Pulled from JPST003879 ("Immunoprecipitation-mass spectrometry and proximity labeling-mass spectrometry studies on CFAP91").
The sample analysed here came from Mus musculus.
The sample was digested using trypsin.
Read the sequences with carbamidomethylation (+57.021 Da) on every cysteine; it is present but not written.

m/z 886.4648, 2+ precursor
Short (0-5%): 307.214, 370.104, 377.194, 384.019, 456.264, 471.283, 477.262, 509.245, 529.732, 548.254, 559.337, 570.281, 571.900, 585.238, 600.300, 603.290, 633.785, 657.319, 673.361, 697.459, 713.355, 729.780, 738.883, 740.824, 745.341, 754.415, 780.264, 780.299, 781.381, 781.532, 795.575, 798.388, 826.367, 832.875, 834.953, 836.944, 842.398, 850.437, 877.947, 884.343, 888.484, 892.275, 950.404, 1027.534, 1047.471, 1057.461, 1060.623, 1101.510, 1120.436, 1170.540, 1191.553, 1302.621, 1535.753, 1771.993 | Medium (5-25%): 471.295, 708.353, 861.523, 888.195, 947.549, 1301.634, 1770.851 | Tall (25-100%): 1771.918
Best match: THSEEQISYIIPINK (good, 90%)
Calculated monoisotopic mass: 1770.9152 Da
Precursor mass error: -0.1 ppm
Intensity explained: 46%
Bonds covered: 4 of 14
Source protein: Disintegrin and metalloproteinase domain-containing protein 32 (Adam32, Q8K410)
Species: Mus musculus
Observed mass: 1770.915 Da
Order not shown by the fragments: T1-Q6, S8-Y9, P12-K15
Annotation:
- 1771.92: prec
- 471.30: y(4)
- 947.55: y(8)
- 1301.63: b(11)
- 1060.62: y(9)
- 877.95: prec-NH3++
- 697.46: y(6)
- 529.73: b(9)-NH3++
- 1170.54: b(10)-H2O
- 1057.46: b(9)-H2O